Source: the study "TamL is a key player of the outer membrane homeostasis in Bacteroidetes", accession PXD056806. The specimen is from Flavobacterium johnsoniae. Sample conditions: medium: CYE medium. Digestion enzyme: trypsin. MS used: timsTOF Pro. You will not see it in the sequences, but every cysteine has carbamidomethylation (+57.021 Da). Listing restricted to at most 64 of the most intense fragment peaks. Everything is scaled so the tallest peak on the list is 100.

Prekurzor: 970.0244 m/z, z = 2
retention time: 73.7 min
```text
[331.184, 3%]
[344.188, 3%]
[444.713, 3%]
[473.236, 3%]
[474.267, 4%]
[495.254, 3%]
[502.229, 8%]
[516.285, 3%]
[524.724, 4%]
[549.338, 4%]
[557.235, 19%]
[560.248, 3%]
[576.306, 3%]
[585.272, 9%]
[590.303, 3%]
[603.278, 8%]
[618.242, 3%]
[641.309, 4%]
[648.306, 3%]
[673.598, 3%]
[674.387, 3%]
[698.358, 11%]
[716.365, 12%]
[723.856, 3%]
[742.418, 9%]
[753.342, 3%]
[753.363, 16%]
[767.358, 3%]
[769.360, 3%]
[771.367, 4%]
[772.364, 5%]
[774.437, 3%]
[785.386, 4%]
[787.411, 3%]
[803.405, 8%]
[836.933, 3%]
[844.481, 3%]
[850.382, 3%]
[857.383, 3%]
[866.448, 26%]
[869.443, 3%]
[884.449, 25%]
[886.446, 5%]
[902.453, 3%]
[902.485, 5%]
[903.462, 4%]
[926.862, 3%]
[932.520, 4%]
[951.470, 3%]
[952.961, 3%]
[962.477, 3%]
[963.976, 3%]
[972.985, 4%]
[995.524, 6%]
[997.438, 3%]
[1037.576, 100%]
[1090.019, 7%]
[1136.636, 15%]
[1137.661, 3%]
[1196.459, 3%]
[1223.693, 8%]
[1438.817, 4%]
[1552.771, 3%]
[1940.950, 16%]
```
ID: GMEALTLSVPPTPGNSIVR
Est. probability: 90%
Modifications: none | Precursor mass error: +5.1 ppm | Matched intensity: 49% | Backbone bonds with an ion: 7 of 18 | Protein match: Phosphoglycerol transferase MdoB (SAMN05444388_1256, A0A1M6Y1X4) | Position in protein: 331-349 | Species: Flavobacterium johnsoniae | Observed mass: 1938.034 Da | Order not shown by the fragments: G1-L5, P10-T12, P13-S16, I17-R19
Peaks accounted for:
502.229 b5
585.272 b6-H2O
603.278 b6
698.358 b7-H2O
716.365 b7
742.418 y7
785.386 b8-H2O
803.405 b8
884.449 b9-H2O
902.453 b9
932.520 y18-H2O++
1037.576 y10
1136.636 y11
1223.693 y12
1552.771 b16